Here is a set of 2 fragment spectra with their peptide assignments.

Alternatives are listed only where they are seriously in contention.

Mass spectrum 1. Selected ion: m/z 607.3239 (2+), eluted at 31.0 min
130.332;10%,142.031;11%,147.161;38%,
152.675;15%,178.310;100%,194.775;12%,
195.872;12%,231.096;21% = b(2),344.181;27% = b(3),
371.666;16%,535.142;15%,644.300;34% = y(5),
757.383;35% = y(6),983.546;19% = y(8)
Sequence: TELILPEQDR
Est. probability: 0.90
Modified residues: none; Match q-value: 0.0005; Neutral mass: 1212.633 Da

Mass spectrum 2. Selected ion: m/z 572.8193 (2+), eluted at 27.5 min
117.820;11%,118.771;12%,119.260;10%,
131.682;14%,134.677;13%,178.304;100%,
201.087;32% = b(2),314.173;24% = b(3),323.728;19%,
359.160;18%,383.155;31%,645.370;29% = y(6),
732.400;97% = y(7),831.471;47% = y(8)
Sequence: EALVSSGVLNR
Est. probability: 0.90
Modified residues: none; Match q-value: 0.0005; Neutral mass: 1143.624 Da

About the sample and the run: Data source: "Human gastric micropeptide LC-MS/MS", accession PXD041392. Taxonomy: Homo sapiens. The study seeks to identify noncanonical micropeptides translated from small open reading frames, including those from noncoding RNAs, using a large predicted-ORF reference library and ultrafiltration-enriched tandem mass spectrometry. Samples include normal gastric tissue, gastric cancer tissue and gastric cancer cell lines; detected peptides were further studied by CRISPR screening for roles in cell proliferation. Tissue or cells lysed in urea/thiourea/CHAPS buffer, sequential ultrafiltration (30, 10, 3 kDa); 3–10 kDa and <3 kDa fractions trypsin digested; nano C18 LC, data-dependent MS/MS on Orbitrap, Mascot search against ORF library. Digestion enzyme: trypsin. Acquired on Orbitrap Fusion Lumos with HCD.